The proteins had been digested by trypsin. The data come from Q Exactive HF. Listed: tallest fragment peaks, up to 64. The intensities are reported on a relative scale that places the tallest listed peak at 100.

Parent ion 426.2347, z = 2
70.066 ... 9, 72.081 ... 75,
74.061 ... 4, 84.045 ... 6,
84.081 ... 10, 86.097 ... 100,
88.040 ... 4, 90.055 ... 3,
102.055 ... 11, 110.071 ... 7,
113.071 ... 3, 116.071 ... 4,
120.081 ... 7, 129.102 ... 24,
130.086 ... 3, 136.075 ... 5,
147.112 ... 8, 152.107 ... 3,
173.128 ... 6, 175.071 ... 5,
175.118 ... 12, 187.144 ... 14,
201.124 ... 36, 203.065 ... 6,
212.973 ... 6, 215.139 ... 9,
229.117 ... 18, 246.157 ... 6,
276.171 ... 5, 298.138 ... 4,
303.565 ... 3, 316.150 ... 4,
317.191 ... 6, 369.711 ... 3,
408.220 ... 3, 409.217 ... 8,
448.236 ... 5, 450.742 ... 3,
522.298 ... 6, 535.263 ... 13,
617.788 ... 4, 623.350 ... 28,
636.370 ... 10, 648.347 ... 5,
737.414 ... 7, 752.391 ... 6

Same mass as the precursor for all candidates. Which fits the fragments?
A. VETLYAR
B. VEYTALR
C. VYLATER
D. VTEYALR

Answer: A
The number of matched b and y ions is 7 for A, 4 for B, 2 for C and 4 for D.

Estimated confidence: 99%
Annotation:
* 72.08 = immonium V
* 74.06 = immonium T
* 84.05 = immonium E-H2O
* 86.10 = immonium L/I
* 102.06 = immonium E
* 136.08 = immonium Y
* 175.12 = y(1)
* 187.14 = int(TL-CO)
* 201.12 = a(2)
* 215.14 = int(TL)
* 229.12 = b(2)
* 246.16 = y(2)
* 409.22 = y(3)
* 522.30 = y(4)
* 623.35 = y(5)
* 752.39 = y(6)
Probably co-isolated: DSLSMAAR (2+, m/z 425.71): b(2) 203.07, b(3) 316.15, y(3) 317.19, y(5) 535.26, y(6) 648.35